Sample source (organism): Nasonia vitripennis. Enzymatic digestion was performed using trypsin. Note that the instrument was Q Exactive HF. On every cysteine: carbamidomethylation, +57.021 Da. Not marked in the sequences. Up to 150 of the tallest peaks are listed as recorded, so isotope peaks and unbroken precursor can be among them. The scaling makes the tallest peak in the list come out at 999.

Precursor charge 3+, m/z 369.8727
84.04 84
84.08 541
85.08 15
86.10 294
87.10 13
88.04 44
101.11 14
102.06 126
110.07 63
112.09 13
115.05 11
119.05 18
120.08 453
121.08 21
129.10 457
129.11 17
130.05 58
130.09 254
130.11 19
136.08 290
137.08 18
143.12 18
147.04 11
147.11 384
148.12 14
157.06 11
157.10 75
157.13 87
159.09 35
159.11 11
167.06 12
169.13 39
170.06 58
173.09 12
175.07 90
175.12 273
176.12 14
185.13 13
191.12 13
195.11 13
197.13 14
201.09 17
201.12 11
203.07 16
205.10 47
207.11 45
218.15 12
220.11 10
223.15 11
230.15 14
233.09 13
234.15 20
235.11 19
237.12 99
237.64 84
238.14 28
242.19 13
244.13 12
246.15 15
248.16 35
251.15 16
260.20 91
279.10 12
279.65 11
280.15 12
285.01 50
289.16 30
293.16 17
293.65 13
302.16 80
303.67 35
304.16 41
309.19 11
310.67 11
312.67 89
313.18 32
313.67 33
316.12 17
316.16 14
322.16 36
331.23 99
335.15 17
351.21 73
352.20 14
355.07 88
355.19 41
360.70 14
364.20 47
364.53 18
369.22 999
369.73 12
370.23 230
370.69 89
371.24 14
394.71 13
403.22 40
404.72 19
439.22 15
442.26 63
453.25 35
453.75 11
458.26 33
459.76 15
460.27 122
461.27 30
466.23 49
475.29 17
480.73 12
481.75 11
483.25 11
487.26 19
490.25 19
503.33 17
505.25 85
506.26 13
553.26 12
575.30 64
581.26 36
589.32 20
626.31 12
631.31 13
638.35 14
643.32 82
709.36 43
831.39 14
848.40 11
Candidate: KKDFEEALK [high]
Formula: C50H82N12O16; Theoretical neutral mass: 1106.5972 Da; Bonds covered: 7 of 8; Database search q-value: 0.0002; Source protein: Stress-induced-phosphoprotein 1 (100119701, A0A7M7G5E0); Protein positions: 247-255; Measured neutral mass: 1106.596 Da; Residues the ladder does not order: D3-F4
Peak assignments: 84.04 immonium E-18 | 84.08 immonium K-17 | 85.08 immonium K-17 iso1 | 86.10 immonium L/I | 87.10 immonium L/I iso1 | 88.04 immonium D | 101.11 a1 | 102.06 immonium E | 120.08 immonium F | 121.08 immonium F iso1 | 129.10 b2^2+ | 130.09 y1-17 | 147.11 y1 | 148.12 y1 iso1 | 242.19 y2-18 | 260.20 y2 | 316.16 b5-17^2+ | 331.23 y3 | 364.20 precursor-17^3+ | 364.53 precursor-17^3+ iso1 | 442.26 y4-18 | 460.27 y4 | 461.27 y4 iso1 | 481.75 y8-17^2+ | 490.25 y8^2+ | 589.32 y5 | 631.31 b5-17 | 831.39 b7-17 | 848.40 b7